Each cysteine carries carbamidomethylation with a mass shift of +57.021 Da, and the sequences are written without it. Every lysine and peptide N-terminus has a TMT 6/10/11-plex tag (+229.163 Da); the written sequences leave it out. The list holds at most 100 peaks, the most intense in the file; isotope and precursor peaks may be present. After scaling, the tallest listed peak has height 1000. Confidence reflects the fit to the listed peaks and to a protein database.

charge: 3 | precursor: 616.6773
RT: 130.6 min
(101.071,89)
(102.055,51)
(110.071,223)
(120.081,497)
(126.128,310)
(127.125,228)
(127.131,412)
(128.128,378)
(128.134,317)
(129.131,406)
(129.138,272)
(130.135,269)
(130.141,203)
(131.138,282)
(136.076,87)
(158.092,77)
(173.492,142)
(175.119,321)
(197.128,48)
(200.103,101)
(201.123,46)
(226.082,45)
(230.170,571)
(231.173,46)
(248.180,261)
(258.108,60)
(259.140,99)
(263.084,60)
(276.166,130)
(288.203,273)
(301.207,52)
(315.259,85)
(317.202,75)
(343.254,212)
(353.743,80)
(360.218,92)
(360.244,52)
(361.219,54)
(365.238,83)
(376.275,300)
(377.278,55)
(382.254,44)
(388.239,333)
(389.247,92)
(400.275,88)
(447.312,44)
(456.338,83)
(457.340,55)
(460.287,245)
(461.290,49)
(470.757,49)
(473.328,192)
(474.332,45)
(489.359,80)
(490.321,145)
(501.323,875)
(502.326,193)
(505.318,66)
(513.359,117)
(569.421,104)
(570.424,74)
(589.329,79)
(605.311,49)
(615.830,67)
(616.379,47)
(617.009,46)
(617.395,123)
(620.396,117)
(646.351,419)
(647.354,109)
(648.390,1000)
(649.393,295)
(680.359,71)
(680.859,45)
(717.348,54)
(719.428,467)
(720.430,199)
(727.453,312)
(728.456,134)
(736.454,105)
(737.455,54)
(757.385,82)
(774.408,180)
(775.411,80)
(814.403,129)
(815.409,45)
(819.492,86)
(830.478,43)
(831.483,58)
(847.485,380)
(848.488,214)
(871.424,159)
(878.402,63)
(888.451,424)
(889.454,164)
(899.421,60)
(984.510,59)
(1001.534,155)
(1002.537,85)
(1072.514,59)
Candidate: SALFAQLNQGEAITR (99%)
PTMs: only the fixed ones
Explained intensity: 72%
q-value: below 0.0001
Annotation: 101.07 immonium Q; 102.06 immonium E; 120.08 immonium F; 126.13 tag reporter; 127.13 tag reporter; 127.13 tag reporter; 128.13 tag reporter; 128.13 tag reporter; 129.13 tag reporter; 129.14 tag reporter; 130.14 tag reporter; 130.14 tag reporter; 131.14 tag reporter; 158.09 y1-NH3; 175.12 y1; 200.10 internal AQ; 230.17 tag ion; 231.17 tag ion M+1; 258.11 internal GEA; 259.14 y2-NH3; 276.17 y2; 317.20 b1; 360.24 a2; 388.24 b2; 389.25 y3; 460.29 y4; 461.29 y4 M+1; 473.33 a3; 474.33 a3 M+1; 501.32 b3; 502.33 b3 M+1; 589.33 y5; 620.40 a4; 646.35 y6; 647.35 y6 M+1; 648.39 b4; 649.39 b4 M+1; 719.43 b5; 720.43 b5 M+1; 757.39 y7-NH3; 774.41 y7; 775.41 y7 M+1; 819.49 a6; 847.49 b6; 848.49 b6 M+1; 871.42 y8-NH3; 888.45 y8; 889.45 y8 M+1; 984.51 y9-NH3; 1001.53 y9; 1002.54 y9 M+1
Probably co-isolated: AVLVDLEPGTM[+15.9949]DSVR/3 at m/z 616.33, with 361.22 y3; 400.28 b2; 513.36 b3; 727.45 b5; 878.40 y8

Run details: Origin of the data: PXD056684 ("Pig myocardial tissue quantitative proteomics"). The sample is from Sus scrofa domesticus. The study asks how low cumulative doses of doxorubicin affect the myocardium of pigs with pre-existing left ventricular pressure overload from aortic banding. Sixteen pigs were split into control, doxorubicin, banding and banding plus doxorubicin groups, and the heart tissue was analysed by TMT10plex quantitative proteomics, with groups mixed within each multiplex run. Recorded for this sample: strain: Large White; material: myocardial tissue. The digestion used trypsin. The instrument in this experiment was Orbitrap Fusion; ions were fragmented by HCD.